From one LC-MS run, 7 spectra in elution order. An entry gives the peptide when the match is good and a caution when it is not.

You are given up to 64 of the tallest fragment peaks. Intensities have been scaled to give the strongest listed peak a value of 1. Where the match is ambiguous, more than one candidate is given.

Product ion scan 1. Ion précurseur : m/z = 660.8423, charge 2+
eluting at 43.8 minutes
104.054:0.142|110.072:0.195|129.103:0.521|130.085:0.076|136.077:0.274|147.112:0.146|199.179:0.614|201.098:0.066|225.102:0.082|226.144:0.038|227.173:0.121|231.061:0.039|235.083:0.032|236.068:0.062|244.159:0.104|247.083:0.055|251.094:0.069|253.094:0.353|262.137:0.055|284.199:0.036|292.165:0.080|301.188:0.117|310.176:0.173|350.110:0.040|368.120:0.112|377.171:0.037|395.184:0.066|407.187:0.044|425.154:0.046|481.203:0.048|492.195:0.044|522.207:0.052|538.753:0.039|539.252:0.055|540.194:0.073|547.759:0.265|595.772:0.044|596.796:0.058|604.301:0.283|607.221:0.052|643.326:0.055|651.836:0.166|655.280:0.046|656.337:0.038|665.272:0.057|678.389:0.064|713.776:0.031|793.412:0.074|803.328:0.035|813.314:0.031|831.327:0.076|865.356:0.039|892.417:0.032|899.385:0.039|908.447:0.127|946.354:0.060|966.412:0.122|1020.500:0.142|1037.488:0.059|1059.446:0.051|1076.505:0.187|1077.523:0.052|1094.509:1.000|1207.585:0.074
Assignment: LIGEDDINKGPK, carrying a sodium ion in place of a proton (+21.982 Da) at an undetermined site
How sure: 90%
From protein: KOW domain-containing protein (GSPATT00023145001, A0E3V5)
Protein's organism: Paramecium tetraurelia
Assigned peaks: 1094.51 = y10, 199.18 = a2, 129.10 = y1-H2O, 604.30 = y11^2, 547.76 = y10^2, 1076.51 = y10-H2O, 651.84 = precursor-H2O^2, 147.11 = y1, 1020.50 = b9, 908.45 = y8, 227.17 = b2, 301.19 = y3, 130.09 = y1-NH3, 1207.59 = y11, 1037.49 = y9, 665.27 = b6, 539.25 = y10-NH3^2, 1077.52 = b10, 538.75 = y10-H2O^2, 284.20 = b3, 892.42 = b8

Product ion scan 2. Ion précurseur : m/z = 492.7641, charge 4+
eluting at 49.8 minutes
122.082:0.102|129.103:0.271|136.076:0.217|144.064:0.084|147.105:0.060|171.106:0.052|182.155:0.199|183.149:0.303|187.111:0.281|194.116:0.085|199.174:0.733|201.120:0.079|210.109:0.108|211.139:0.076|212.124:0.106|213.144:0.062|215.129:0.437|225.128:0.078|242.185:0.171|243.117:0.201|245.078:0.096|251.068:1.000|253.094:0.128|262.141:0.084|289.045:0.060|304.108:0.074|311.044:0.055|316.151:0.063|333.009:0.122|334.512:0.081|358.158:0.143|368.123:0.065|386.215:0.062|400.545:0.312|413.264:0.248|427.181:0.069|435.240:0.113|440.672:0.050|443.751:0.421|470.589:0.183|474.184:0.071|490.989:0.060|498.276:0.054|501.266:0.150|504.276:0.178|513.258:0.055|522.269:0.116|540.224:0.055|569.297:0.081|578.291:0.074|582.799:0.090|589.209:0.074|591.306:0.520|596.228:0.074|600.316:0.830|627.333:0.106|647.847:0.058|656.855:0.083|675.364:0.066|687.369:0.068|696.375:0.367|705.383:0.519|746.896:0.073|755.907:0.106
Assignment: IEDVTPIPTDSTRRPGGR isolated at M+1
How sure: 90%
Modified residues: none
Formula: C82H139N27O29
Residues the ladder does not order: I1-D3, P8-T9, S11-R14, P15-R18
Assigned peaks: 600.32 = y11^2, 591.31 = y11-H2O^2, 705.38 = y13^2, 443.75 = y8^2, 696.38 = y13-H2O^2, 400.55 = y11^3, 470.59 = y13^3, 504.28 = y14^3, 501.27 = y9^2, 358.16 = b3, 435.24 = y8-NH3^2, 755.91 = y14^2, 656.86 = y12^2, 334.51 = y9^3, 746.90 = y14-H2O^2, 316.15 = internal DVT, 386.22 = y4, 647.85 = y12-H2O^2

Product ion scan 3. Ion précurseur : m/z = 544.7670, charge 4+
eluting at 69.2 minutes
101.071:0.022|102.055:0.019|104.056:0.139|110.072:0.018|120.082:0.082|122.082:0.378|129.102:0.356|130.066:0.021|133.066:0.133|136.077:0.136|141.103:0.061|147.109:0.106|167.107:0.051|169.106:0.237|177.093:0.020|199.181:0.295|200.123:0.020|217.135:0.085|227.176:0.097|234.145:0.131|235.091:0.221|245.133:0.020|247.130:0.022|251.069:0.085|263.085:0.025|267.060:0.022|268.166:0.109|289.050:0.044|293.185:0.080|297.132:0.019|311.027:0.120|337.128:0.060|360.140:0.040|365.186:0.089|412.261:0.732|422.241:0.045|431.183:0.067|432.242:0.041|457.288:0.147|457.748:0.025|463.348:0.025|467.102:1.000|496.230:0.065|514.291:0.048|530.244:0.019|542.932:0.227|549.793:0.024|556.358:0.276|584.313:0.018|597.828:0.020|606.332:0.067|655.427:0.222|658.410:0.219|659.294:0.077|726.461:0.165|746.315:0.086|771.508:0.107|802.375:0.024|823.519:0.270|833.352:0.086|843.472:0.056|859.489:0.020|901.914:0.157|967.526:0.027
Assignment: IMKAQALRDPSMSSYMMSK isolated at M+1
How sure: 90%
Modified residues: none
Formula: C91H155N25O28S4
Residues the ladder does not order: I1-M2, A4-Q5, A6-D9, P10-S11, S18-K19
Assigned peaks: 129.10 = y1-H2O, 901.91 = y16^2, 136.08 = imm. Y, 234.15 = y2, 365.19 = y3, 746.32 = y6, 833.35 = y7, 217.14 = a2, 659.29 = y5, 606.33 = b11^2, 496.23 = y4, 514.29 = b9^2, 802.38 = y14^2, 101.07 = imm. Q, 597.83 = b11-NH3^2, 245.13 = b2

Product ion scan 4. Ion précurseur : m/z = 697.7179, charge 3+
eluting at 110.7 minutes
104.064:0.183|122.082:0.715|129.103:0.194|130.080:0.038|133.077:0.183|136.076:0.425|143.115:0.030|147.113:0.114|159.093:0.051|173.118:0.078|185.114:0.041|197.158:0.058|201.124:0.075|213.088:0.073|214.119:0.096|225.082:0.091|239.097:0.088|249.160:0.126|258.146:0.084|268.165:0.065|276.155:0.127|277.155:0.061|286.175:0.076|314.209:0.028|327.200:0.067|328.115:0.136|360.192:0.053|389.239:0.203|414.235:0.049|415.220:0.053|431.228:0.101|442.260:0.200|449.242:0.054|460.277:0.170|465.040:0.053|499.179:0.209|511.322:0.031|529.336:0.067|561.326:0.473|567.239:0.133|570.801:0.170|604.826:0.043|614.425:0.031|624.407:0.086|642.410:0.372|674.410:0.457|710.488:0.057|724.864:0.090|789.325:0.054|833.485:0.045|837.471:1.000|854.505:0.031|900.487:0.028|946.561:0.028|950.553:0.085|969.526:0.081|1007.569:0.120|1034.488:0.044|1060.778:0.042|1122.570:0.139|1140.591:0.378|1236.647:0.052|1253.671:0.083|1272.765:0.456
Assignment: KSLISLPDDNGLYLTALEK isolated at M+1
How sure: 99%
Modified residues: none
Formula: C94H156N22O31
Residues the ladder does not order: K1-S5, P7-D8
Assigned peaks: 837.47 = y7, 561.33 = y5, 674.41 = y6, 136.08 = imm. Y, 1140.59 = b11, 642.41 = b6, 499.18 = internal PDDNG, 389.24 = y3, 442.26 = y4-H2O, 129.10 = y1-H2O, 570.80 = b11^2, 460.28 = y4, 1122.57 = b11-H2O, 328.12 = internal PDD, 276.16 = y2, 249.16 = internal LY-CO, 1007.57 = y9, 147.11 = y1, 724.86 = y13^2, 624.41 = b6-H2O, 950.55 = y8, 258.15 = y2-H2O, 1253.67 = b12, 969.53 = b9, 286.18 = internal LTA, 201.12 = internal SL, 213.09 = internal PD, 529.34 = b5, 268.17 = internal LTA-H2O, 277.16 = internal LY, 449.24 = internal YLTA, 415.22 = internal TALE, 1236.65 = y11, 854.51 = b8, 614.43 = a6, 511.32 = b5-H2O, 314.21 = internal SLI

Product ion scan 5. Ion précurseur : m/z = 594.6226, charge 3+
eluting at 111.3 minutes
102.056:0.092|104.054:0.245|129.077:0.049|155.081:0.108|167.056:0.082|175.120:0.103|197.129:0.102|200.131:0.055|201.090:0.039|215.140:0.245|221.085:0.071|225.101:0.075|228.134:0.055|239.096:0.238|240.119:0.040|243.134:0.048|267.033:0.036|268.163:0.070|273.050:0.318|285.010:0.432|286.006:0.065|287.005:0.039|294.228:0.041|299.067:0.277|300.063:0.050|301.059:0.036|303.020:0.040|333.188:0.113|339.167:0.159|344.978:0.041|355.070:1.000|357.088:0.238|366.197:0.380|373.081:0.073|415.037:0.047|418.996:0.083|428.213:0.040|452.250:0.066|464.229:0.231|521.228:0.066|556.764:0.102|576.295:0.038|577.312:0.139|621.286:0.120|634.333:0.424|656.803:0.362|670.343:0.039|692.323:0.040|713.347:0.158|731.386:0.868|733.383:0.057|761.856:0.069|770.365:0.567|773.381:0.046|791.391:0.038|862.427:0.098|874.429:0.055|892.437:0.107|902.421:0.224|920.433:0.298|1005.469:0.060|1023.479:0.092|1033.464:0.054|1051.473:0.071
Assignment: EINLAEVEMPGLMSAR plus a sodium ion in place of a proton (+21.982 Da), site not determined
How sure: 90%
From protein: Adenosylhomocysteinase (GSPATT00004317001, A0BCF6)
Protein's organism: Paramecium tetraurelia
Assigned peaks: 731.39 = y7, 770.37 = y14^2, 634.33 = y6, 366.20 = y7^2, 656.80 = y12^2, 920.43 = b8, 215.14 = a2, 104.05 = imm. M, 464.23 = y4, 902.42 = b8-H2O, 339.17 = b3-H2O, 713.35 = y13^2, 577.31 = y5, 621.29 = y11^2, 333.19 = y3, 155.08 = internal PG, 892.44 = a8, 175.12 = y1, 862.43 = y8, 102.06 = a1, 1023.48 = a9, 1051.47 = b9, 268.16 = internal PGL, 761.86 = y14-NH3^2, 452.25 = b4-H2O, 228.13 = internal IN, 1033.46 = b9-H2O, 243.13 = b2, 773.38 = b7-H2O, 692.32 = b6, 791.39 = b7

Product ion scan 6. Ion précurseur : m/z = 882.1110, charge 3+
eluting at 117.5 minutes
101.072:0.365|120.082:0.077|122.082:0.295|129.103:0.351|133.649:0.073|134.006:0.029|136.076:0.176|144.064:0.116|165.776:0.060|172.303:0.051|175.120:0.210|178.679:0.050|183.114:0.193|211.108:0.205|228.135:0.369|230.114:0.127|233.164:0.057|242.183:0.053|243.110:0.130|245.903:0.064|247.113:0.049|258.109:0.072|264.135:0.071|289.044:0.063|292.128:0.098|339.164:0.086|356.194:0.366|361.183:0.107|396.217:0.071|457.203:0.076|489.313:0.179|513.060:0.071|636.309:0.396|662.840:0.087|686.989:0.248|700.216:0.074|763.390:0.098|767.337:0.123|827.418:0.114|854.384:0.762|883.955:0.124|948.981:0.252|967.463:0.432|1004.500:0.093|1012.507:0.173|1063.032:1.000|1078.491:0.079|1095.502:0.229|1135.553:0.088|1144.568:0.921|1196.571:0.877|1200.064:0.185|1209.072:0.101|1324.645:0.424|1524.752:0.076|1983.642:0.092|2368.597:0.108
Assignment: LNQYTQEIESLKTQLSMFQGER isolated at M+1
How sure: 99%
Modified residues: none
Formula: C114H183N31O39S
From protein: Uncharacterized protein (GSPATT00010783001, A0CUZ8)
Protein's organism: Paramecium tetraurelia
Residues the ladder does not order: L1-N2, Q6-E7, E9-L11, T13-Q14, F18-Q19, G20-E21
Assigned peaks: 1063.03 = y18^2, 1144.57 = y19^2, 1196.57 = y10, 854.38 = y7, 967.46 = y8, 1324.65 = y11, 636.31 = y5, 228.14 = b2, 356.19 = b3, 101.07 = imm. Q, 175.12 = y1, 211.11 = b2-NH3, 1200.06 = y20-NH3^2, 136.08 = imm. Y, 1012.51 = y17^2, 243.11 = internal NQ, 230.11 = internal TQ, 883.96 = y15^2, 767.34 = y6, 827.42 = y14^2, 361.18 = y3, 292.13 = internal QY, 1004.50 = b17^2, 1135.55 = y19-H2O^2, 662.84 = y11^2, 339.16 = b3-NH3, 1078.49 = y9-NH3, 120.08 = imm. F, 258.11 = internal QE, 264.14 = internal QY-CO

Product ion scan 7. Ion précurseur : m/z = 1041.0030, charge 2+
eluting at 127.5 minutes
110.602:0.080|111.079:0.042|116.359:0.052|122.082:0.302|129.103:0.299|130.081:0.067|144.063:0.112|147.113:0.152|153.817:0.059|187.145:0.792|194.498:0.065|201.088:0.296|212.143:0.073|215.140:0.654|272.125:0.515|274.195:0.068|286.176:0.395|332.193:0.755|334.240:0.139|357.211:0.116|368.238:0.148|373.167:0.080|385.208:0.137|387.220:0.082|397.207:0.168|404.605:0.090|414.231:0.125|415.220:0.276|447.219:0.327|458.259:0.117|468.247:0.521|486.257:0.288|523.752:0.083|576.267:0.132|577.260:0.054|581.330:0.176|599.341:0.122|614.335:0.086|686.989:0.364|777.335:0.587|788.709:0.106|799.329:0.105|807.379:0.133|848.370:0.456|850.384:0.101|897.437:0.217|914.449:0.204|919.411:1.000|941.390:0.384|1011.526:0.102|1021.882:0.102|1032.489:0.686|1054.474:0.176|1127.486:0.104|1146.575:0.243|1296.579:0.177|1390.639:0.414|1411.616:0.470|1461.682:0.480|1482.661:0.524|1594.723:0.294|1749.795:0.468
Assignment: no reliable match

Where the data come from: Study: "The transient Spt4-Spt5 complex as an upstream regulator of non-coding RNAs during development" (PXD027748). Sample: Paramecium tetraurelia. Sample conditions: material: whole-cell extract; time: beginning of sexual cycle (meiosis); medium: WGP medium, then starved; extract: anti-FLAG immunoprecipitate. Enzyme used for proteolysis: trypsin. Acquisition instrument: Q Exactive.